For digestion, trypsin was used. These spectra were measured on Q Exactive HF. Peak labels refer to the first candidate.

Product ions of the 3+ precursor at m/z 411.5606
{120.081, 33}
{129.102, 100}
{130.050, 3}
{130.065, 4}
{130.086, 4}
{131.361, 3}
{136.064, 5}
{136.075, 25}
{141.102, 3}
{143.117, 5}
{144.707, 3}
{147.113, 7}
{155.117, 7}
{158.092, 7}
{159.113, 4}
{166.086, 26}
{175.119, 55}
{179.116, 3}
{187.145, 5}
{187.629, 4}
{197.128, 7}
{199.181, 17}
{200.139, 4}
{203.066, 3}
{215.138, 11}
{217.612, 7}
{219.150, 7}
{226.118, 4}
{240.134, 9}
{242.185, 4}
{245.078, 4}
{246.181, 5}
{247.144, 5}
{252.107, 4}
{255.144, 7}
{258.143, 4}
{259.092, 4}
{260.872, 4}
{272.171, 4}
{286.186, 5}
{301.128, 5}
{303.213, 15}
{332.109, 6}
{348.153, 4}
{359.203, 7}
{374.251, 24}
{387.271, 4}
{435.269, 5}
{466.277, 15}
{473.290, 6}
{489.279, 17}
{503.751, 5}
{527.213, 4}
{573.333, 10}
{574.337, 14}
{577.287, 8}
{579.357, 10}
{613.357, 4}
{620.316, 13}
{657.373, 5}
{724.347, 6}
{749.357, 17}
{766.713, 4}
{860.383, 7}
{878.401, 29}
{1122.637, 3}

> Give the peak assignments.
175.119 (y1 +R), 303.213 (y2 +K), 374.251 (y3 +A), 187.629 (y3^2), 489.279 (y4 +D), 620.316 (y5 +M), 749.357 (y6 +E), 878.401 (y7 +E), 503.751 (y8^2 +K), 613.357 (b5), 158.092 (y1-17), 286.186 (y2-17), 179.116 (y3-17^2), 860.383 (y7-18), 199.181 (a2)

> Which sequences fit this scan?
  LLKEEMDAKR | near certain

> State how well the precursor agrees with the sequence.
A theoretical m/z of 411.5604 puts the error at +0.4 ppm.

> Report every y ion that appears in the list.
y1, y2, y3, y4, y5, y6, y7 and y8.